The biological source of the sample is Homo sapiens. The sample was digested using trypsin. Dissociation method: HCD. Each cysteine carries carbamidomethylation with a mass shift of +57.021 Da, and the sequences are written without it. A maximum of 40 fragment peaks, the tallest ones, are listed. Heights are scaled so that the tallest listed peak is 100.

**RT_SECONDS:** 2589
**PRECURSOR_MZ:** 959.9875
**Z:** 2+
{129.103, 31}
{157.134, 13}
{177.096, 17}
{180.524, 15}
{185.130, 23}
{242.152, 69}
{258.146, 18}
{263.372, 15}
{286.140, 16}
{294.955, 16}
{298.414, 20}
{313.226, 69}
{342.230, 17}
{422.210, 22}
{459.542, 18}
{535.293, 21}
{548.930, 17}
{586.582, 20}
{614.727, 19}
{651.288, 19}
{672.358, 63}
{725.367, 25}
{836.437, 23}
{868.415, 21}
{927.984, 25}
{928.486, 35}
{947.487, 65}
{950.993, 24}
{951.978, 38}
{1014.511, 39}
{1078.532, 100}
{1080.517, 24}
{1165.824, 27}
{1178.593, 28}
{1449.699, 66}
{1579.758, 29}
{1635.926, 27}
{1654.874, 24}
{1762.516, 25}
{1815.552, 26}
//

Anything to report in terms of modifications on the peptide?
Yes, it bears oxidation on M15.

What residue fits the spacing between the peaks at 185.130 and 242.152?
gap=57.022; residue=glycine (G); residue mass=57.021

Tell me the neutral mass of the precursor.
Applying (m/z − 1.00728) × 2 yields 1917.960 Da.

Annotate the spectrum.
129.103 (y_1-H2O) | 157.134 (a_2) | 185.130 (b_2) | 242.152 (b_3) | 258.146 (y_2-NH3) | 286.140 (GVE internal) | 422.210 (y_3) | 535.293 (y_4) | 672.358 (y_5) | 725.367 (y_12²⁺) | 927.984 (prec-CH4SO²⁺) | 928.486 (prec-CH4SO²⁺ 13C) | 947.487 (y_7) | 950.993 (prec-H2O²⁺) | 1078.532 (y_8) | 1449.699 (y_12)

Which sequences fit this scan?
LAGVEGNTVMFQHLM[Oxidation]QK
ID confidence: almost certain, 99%

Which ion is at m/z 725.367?
The signal at m/z 725.367 is annotated y_12²⁺: the last 12 residues (GNTVMFQHLMQK), charge 2+.

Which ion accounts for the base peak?
Identity of m/z 1078.532: y_8 - the last 8 residues (MFQHLMQK), charge 1+.

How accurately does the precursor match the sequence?
Against the calculated m/z of 959.9793, the error is +8.5 ppm.